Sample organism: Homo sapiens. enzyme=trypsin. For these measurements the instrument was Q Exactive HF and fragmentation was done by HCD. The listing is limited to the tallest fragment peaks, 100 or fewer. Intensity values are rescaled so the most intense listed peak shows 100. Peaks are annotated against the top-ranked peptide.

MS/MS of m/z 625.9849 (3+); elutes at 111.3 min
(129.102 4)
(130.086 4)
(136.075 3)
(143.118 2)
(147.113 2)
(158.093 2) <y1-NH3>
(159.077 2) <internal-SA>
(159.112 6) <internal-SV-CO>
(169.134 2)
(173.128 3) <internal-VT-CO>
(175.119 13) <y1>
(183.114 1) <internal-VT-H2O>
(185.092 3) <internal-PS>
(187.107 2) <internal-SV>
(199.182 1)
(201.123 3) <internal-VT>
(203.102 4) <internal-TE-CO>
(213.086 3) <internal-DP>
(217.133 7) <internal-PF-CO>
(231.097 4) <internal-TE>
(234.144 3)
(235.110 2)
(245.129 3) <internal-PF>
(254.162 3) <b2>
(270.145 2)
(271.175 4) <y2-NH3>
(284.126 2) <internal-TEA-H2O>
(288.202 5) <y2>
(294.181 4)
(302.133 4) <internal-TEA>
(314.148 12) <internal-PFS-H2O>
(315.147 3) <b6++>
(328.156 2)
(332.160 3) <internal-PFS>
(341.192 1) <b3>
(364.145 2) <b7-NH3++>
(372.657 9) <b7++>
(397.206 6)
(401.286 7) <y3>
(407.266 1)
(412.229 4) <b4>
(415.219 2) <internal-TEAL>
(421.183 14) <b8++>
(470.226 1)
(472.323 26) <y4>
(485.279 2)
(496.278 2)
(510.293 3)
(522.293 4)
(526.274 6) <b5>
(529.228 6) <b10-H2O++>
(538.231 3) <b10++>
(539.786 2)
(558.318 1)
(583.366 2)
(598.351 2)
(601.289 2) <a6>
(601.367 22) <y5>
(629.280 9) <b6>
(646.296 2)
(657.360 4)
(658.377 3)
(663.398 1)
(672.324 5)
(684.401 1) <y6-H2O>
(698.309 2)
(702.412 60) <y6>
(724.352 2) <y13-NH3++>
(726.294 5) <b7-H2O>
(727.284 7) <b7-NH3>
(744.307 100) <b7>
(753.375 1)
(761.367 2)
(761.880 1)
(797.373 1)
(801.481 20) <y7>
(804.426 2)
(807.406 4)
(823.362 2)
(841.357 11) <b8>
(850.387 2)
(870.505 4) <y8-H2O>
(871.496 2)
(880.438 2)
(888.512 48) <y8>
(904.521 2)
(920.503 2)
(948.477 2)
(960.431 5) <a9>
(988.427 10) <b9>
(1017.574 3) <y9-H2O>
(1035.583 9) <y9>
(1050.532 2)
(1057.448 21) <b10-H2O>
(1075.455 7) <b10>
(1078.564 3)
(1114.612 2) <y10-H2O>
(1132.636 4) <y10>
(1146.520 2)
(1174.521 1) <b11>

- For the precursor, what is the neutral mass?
  With 1.00728 as the proton mass, (m/z − 1.00728) × 3 = 1874.933 Da.

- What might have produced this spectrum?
  #1 RPSANCDPFSVTEALIR: near certain, 99%